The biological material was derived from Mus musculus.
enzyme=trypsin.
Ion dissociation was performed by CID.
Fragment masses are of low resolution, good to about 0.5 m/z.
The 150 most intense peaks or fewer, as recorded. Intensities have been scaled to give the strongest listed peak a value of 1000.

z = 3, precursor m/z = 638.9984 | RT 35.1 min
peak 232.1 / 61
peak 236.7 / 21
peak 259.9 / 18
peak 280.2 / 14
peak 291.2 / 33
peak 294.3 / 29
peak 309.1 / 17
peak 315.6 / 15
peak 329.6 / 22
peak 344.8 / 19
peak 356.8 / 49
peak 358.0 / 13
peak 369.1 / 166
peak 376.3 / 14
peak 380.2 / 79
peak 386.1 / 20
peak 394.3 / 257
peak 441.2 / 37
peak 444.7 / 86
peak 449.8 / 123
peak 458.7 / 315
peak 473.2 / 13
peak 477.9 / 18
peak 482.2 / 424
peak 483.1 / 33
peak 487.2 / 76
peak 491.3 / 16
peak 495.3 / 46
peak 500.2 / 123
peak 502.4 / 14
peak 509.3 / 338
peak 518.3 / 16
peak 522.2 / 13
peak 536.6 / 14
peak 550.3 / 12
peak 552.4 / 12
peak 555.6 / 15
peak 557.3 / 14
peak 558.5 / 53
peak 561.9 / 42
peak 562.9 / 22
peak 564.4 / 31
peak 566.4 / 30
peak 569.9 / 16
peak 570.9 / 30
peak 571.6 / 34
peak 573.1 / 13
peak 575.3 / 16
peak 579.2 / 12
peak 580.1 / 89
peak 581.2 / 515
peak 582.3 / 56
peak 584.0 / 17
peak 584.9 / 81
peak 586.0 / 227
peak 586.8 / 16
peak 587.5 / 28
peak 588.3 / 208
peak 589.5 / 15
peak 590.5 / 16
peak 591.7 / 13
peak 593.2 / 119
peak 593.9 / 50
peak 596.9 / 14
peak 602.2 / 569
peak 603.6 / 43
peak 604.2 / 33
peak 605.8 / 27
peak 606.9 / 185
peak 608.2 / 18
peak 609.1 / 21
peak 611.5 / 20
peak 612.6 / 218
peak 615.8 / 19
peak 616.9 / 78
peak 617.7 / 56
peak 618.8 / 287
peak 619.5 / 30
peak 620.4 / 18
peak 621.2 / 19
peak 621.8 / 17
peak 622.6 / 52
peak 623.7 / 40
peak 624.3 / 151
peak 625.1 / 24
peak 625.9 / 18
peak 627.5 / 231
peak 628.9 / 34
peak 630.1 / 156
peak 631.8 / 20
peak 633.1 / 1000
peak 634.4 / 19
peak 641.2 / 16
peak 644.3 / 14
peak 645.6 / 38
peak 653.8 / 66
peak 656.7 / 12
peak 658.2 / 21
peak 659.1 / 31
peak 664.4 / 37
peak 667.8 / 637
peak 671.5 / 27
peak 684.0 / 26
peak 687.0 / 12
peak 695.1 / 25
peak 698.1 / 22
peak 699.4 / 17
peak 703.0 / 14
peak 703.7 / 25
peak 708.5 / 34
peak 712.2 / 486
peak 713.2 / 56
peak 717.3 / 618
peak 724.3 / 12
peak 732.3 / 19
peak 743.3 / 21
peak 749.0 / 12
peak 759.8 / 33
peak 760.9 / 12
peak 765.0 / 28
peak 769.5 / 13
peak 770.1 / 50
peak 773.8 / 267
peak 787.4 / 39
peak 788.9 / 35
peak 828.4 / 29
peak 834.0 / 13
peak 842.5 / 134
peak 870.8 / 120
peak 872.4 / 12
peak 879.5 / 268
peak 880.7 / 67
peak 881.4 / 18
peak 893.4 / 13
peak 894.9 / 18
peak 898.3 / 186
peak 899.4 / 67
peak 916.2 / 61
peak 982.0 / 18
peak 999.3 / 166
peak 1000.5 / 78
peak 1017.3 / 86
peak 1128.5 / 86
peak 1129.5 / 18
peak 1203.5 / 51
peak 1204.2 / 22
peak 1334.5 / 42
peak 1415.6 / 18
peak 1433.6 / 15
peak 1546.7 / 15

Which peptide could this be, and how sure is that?
(tmt)-RNSAEETWMVIHGR
Certainty: 99%

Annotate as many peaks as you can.
y2: 232.1
b4++: 329.6
y3: 369.1
b5++: 394.3
y7++: 449.8
b6++: 458.7
y4: 482.2
b2 or y8++: 500.2
b7++: 509.3
y5: 581.2
y5 isotope: 582.3
b8-H2O++: 593.2
b8++: 602.2
prec-H2O+++: 633.1
b4: 658.2
b9++: 667.8
y6: 712.2
y6 isotope: 713.2
b10++: 717.3
b11++: 773.8
b5: 787.4
b12++: 842.5
b13++: 870.8
y7 or b6-H2O: 898.3
y8: 999.3
y8 isotope: 1000.5
b7: 1017.3
y9: 1128.5
y9 isotope: 1129.5
b8: 1203.5
b9: 1334.5

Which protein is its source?
Cytochrome b5 type B (Cyb5b, Q9CQX2), residues 31 to 44.

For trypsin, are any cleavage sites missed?
Yes, 1; the enzyme did not cut after R1.

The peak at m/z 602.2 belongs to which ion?
The ion at m/z 602.2 is b8++, corresponding to the first 8 residues (RNSAEETW), charge 2+.

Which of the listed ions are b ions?
b4, b5, b6, b7, b8, b9, b10, b11, b12 and b13.